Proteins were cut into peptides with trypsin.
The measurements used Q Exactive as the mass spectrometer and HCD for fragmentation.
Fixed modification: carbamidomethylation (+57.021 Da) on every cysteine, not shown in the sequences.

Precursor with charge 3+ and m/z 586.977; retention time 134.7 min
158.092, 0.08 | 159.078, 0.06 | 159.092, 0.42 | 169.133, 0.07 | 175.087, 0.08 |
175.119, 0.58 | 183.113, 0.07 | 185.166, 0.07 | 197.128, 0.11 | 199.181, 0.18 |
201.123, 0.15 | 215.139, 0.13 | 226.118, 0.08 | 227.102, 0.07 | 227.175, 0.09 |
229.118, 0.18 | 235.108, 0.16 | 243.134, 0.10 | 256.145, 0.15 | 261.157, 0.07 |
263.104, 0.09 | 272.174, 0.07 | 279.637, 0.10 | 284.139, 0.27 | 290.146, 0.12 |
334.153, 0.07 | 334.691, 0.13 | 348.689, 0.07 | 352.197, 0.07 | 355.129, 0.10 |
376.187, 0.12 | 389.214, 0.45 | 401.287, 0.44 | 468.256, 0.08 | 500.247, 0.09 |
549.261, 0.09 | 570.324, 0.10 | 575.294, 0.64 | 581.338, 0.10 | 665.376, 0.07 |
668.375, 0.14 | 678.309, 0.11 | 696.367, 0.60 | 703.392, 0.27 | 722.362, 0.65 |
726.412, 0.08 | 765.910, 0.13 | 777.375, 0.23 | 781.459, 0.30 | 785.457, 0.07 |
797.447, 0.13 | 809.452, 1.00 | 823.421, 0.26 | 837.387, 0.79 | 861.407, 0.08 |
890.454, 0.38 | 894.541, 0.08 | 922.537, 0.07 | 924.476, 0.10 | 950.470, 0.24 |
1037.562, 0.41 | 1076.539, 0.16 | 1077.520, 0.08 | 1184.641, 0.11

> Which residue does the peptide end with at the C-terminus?
R = arginine.

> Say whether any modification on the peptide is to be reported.
No reportable modification.

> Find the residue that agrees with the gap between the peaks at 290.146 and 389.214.
The residue mass of valine (V) is 99.068, which matches the gap of 99.068.

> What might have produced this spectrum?
IDDRPVIIDFWVDR 99%

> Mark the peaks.
158.092 y1-NH3, 159.092 immonium W, 169.133 PV-CO internal, 175.119 y1, 197.128 PV internal, 199.181 II-CO internal, 201.123 a2, 227.175 II internal, 229.118 b2, 235.108 DF-CO internal, 263.104 DF internal, 279.637 y4-NH3++, 290.146 y2, 334.153 FW internal, 348.689 b6++, 376.187 IDF internal, 389.214 y3, 468.256 DRPV internal, 500.247 b4, 575.294 y4, 668.375 a6, 696.367 b6, 722.362 y5, 765.910 y12++, 781.459 a7, 809.452 b7, 823.421 y13++, 837.387 y6, 894.541 a8, 922.537 b8, 950.470 y7, 1037.562 b9, 1184.641 b10

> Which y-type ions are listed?
y1, y2, y3, y4, y5, y6, y7, y12 and y13.

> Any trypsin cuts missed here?
None were missed.

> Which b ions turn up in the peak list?
b2, b4, b6, b7, b8, b9 and b10.